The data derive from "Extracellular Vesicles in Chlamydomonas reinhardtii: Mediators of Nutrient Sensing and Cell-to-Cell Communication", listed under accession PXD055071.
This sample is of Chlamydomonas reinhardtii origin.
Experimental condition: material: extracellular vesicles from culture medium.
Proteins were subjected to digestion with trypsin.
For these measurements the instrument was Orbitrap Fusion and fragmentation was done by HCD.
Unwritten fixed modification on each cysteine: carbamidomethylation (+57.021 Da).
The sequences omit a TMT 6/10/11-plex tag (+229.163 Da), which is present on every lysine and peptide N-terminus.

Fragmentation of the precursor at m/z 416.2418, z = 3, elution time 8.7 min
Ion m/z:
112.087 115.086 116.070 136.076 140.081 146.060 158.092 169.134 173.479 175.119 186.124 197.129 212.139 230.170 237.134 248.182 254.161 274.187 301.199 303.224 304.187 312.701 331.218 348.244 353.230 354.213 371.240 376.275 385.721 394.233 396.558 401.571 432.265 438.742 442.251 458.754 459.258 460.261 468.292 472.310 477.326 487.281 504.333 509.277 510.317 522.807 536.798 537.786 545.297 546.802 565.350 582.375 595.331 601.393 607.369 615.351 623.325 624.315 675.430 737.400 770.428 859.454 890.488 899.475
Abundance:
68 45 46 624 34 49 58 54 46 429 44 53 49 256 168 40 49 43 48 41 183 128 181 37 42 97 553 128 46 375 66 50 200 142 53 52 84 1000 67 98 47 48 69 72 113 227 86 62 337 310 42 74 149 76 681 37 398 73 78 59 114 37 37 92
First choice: TEYPRPVR
P(correct): 99%
Close rivals: none
Chemical formula: C53[13C]4H92N15[15N]O15; Share of listed intensity explained: 70%; Bond coverage: 6 of 7; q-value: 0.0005; Protein: Pherophorin domain-containing protein (CHLRE_12g546800v5, A0A2K3D6G6); Location: 628-635; Observed mass: 1245.704 Da; Order not fixed by the main ion series: P4-R5
Peak labels: immonium R-NH3 at 112.087 | immonium Y at 136.076 | y1-NH3+ at 158.092 | internal PV-CO at 169.134 | y1+ at 175.119 | y3++ at 186.124 | internal PV at 197.129 | whole tag at 230.170 | internal PR at 254.161 | y2+ at 274.187 | a1+ at 303.224 | y5-NH3++ at 304.187 | y5++ at 312.701 | b1+ at 331.218 | y3-H2O+ at 353.230 | y3-NH3+ at 354.213 | y3+ at 371.240 | y6-NH3++ at 385.721 | y6++ at 394.233 | a2+ at 432.265 | b5++ at 438.742 | b2-H2O+ at 442.251 | y7++ at 458.754 | b2+ at 460.261 | y4-NH3+ at 510.317 | b7++ at 536.798 | a3+ at 595.331 | y5-NH3+ at 607.369 | b3+ at 623.325 | y6-NH3+ at 770.428 | b5-NH3+ at 859.454 | y7-NH3+ at 899.475